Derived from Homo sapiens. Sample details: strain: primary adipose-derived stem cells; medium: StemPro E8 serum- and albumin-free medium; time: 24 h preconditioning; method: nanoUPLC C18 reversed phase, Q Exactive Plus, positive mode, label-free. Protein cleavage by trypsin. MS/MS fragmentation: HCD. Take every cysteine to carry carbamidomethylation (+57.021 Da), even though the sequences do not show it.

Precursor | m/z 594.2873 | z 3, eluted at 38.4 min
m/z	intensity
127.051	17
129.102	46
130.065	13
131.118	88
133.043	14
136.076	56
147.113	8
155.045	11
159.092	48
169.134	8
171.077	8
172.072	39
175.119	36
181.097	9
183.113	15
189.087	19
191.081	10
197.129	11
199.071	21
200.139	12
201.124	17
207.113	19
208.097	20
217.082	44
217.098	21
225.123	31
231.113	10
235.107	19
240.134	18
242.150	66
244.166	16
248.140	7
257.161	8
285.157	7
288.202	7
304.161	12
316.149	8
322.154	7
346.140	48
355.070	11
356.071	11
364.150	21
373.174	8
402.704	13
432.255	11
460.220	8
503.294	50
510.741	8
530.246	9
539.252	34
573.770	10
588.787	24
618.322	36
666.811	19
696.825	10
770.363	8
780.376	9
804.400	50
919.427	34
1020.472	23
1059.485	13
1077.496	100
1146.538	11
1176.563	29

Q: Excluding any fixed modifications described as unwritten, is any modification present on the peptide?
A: Modifications to report: none.

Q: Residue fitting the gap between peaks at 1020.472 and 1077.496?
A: The gap comes to 57.024. The residue that fits is glycine (G), residue mass 57.021.

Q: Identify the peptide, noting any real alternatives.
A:
  LQFSEVGTDWDAKER (near certain, 99%)

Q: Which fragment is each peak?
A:
- W immonium, 159.092
- y1, 175.119
- int. SE-CO, 189.087
- int. SE-H2O, 199.071
- int. AK, 200.139
- int. FS-CO, 207.113
- int. SE, 217.082
- int. FS-H2O, 217.098
- b2-NH3, 225.123
- int. FS, 235.107
- b2, 242.150
- y2, 304.161
- int. SEV, 316.149
- int. FSE-H2O, 346.140
- int. FSE, 364.150
- int. SEVG, 373.174
- y6++, 402.704
- y3, 432.255
- y7++, 460.220
- y4, 503.294
- y8++, 510.741
- y9-H2O++, 530.246
- y9++, 539.252
- y10++, 588.787
- y5, 618.322
- y12++, 696.825
- y13++, 770.363
- y6, 804.400
- y7, 919.427
- y8, 1020.472
- y9-H2O, 1059.485
- y9, 1077.496
- y10, 1176.563

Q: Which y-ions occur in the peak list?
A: y1, y2, y3, y4, y5, y6, y7, y8, y9, y10, y12 and y13.

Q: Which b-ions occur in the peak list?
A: b2.

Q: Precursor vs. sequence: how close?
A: The deviation from the calculated m/z of 594.2882 is -1.5 ppm.